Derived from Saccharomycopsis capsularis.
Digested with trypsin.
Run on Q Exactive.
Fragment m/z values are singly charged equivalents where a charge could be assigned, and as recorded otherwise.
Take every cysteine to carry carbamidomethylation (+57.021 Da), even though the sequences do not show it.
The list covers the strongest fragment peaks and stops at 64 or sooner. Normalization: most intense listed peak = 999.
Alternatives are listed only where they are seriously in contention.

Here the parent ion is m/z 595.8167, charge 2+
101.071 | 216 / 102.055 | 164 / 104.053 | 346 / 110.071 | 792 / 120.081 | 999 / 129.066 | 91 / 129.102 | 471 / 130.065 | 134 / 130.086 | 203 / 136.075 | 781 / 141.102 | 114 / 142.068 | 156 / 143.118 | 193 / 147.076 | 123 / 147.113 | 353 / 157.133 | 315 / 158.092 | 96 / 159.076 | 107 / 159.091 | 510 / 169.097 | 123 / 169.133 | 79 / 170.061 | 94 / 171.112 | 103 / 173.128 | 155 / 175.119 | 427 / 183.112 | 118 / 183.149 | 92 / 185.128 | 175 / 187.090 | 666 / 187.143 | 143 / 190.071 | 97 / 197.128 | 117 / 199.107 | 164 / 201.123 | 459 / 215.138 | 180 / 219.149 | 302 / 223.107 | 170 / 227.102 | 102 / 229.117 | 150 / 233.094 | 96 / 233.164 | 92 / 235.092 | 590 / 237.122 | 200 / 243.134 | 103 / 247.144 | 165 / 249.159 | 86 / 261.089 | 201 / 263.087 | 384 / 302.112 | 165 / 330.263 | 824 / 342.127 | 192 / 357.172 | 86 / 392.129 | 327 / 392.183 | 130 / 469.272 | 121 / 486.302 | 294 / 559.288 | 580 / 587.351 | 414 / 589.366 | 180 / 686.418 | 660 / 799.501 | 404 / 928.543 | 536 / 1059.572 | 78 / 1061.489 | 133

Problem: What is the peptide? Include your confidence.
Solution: MMELVTPTIR
Chance of being right: 0.99
Not ruled out: none

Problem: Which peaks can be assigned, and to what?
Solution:
mz,ion
102.055,E immonium
104.053,M immonium
158.092,y1-NH3
175.119,y1
235.092,a2
263.087,b2
392.129,b3
469.272,y4-NH3
486.302,y4
587.351,y5
686.418,y6
799.501,y7
928.543,y8